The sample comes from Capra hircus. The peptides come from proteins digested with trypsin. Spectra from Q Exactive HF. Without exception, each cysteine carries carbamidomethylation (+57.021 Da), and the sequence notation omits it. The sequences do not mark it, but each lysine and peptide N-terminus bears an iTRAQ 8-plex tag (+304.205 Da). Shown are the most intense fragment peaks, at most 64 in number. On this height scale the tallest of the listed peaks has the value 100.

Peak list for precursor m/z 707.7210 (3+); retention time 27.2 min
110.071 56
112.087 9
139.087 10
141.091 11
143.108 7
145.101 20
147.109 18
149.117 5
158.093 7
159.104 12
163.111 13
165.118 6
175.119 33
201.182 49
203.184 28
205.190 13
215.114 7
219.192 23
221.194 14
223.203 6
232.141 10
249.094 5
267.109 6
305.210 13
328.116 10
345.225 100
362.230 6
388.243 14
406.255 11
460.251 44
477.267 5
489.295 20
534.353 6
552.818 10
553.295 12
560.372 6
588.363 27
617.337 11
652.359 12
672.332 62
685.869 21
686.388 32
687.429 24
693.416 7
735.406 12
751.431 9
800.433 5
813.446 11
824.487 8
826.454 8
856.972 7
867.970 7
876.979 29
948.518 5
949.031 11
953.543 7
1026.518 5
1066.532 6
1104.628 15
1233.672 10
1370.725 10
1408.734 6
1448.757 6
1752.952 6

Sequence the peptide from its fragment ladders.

For the precursor at m/z 707.7210 in charge state 3+, the neutral mass is 2120.141 Da.

For the y series, read from the C-terminus and start from water plus a proton (19.018):
y1 175.119: +156.101 = R
y2 232.141: +57.022 = G
y3 345.225: +113.084 = L/I
y4 460.251: +115.026 = D
y6 672.332: +212.081 = possibly D + P (order not shown)
y7 1104.628: +432.296 = K(+304.21)
y8 1233.672: +129.044 = E
y9 1370.725: +137.053 = H
End of the y ladder to MH+: 750.42 = residues not identified by this step

b ladder as read from the N-terminus, with a proton (1.007) as the base:
b1 406.255: +405.248 = T with the terminal +304.21
b2 553.295: +147.040 = M(+15.99)
b3 652.359: +99.064 = V
b4 751.431: +99.072 = V

Sequence with mass gaps: TM(+15.99)VVHEK<gap 212.081>DLGR. Any L could be I.

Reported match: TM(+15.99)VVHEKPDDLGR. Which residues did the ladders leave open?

Gap 212.081 -> PD (212.080)
The peptide's calculated mass is 2120.151 Da.

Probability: 0.99
Fragment annotation: 175.119 (y1+); 232.141 (y2+); 345.225 (y3+); 460.251 (y4+); 672.332 (y6+); 1104.628 (y7+); 552.818 (y7++); 1233.672 (y8+); 617.337 (y8++); 1370.725 (y9+); 685.869 (y9++); 735.406 (y10++); 406.255 (b1+); 553.295 (b2+); 652.359 (b3+); 751.431 (b4+); 158.093 (y1-NH3+); 215.114 (y2-NH3+); 489.295 (b2-CH4SO+); 588.363 (b3-CH4SO+); 687.429 (b4-CH4SO+); 824.487 (b5-CH4SO+); 686.388 (prec-CH4SO+++); 267.109 (internal HE); 328.116 (internal PDD); 110.071 (imm(H)); 112.087 (imm(R-NH3)); 305.210 (whole tag)